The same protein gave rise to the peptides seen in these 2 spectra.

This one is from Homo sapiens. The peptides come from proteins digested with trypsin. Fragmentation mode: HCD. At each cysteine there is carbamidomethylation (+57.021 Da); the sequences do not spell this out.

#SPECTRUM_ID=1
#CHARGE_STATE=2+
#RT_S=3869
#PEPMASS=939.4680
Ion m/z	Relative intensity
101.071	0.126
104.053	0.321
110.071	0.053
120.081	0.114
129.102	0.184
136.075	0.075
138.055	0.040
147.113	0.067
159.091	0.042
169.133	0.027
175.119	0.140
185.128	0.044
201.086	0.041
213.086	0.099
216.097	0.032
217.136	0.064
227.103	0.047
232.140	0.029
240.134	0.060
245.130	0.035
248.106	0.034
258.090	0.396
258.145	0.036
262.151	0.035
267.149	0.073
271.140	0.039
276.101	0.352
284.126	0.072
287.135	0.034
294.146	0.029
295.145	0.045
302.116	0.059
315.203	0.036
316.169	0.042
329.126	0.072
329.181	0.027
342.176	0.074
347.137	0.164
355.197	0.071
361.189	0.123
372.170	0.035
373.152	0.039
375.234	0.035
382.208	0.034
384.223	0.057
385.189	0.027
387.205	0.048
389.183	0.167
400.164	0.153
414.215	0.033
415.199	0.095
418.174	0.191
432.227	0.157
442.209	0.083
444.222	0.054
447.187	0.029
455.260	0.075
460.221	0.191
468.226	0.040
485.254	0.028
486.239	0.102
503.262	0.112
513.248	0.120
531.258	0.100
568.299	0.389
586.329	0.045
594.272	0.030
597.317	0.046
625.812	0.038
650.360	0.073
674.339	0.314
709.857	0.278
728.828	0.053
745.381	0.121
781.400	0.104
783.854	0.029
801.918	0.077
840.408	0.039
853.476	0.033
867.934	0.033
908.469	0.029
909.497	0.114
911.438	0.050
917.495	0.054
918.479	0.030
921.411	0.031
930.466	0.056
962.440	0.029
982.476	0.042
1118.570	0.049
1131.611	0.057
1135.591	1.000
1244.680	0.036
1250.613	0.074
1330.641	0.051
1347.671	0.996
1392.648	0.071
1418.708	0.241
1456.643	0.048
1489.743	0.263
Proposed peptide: GSMIAAPDPEKMFQLSR
Certainty: 99%
Fragment matches:
101.071	imm. Q
104.053	imm. M
120.081	imm. F
175.119	y1
185.128	int IA
213.086	int PD
217.136	int MI-CO
227.103	int PE
240.134	int AAP
245.130	int MI
248.106	a3
258.090	b3-H2O
258.145	int EK
262.151	y2
276.101	b3
284.126	int APD
316.169	int MIA
329.181	int QLS
355.197	int PEK
361.189	a4
375.234	y3
387.205	int MIAA
389.183	b4
432.227	a5
442.209	b5-H2O
460.221	b5
486.239	int PEKM
503.262	a6
513.248	b6-H2O
531.258	b6
568.299	y9 2+
625.812	y10 2+
650.360	y5
674.339	y11 2+
709.857	y12 2+
745.381	y13 2+
781.400	y6
801.918	y14 2+
909.497	y7
930.466	precursor-H2O 2+
1118.570	y9-NH3
1135.591	y9
1250.613	y10
1330.641	y11-NH3
1347.671	y11
1418.708	y12
1489.743	y13

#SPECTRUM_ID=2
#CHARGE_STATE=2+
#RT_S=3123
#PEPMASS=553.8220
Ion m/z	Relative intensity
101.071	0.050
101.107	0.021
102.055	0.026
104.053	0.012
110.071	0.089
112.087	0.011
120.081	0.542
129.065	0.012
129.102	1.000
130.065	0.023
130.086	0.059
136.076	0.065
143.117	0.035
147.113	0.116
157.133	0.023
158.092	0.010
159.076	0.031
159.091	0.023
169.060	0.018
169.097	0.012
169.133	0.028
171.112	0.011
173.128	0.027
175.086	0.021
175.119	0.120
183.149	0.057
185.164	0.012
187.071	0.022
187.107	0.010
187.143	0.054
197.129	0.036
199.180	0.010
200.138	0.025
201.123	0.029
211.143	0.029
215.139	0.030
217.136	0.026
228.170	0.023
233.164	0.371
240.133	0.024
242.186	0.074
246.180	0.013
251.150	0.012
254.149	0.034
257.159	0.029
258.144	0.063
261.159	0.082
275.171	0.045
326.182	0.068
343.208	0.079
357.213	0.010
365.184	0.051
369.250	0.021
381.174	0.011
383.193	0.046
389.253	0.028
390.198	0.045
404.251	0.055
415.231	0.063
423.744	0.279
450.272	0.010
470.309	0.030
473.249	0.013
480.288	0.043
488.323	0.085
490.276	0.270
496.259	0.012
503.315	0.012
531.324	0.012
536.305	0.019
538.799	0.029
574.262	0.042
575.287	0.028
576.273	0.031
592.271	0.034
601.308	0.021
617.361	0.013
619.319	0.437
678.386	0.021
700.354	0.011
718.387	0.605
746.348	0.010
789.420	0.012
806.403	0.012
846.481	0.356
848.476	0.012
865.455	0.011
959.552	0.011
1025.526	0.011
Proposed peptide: FLKVEFPAR
Certainty: 99%
Fragment matches:
101.107	imm. K
102.055	imm. E
112.087	imm. R-NH3
120.081	imm. F
158.092	y1-NH3
169.097	int PA
175.119	y1
228.170	int KV
233.164	a2
242.186	int LK
261.159	b2
326.182	y3-NH3
343.208	y3
357.213	int KVE
389.253	b3
415.231	y7-NH3 2+
423.744	y7 2+
470.309	b4-H2O
473.249	y4-NH3
480.288	y8 2+
488.323	b4
490.276	y4
601.308	y5-H2O
617.361	b5
619.319	y5
718.387	y6
846.481	y7

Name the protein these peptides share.
Alpha-mannosidase 2C1 (MAN2C1, Q9NTJ4).

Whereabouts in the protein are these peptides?
GSMIAAPDPEKMFQLSR (159-175), FLKVEFPAR (810-818).

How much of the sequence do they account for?
26 out of 1040 residues (2%).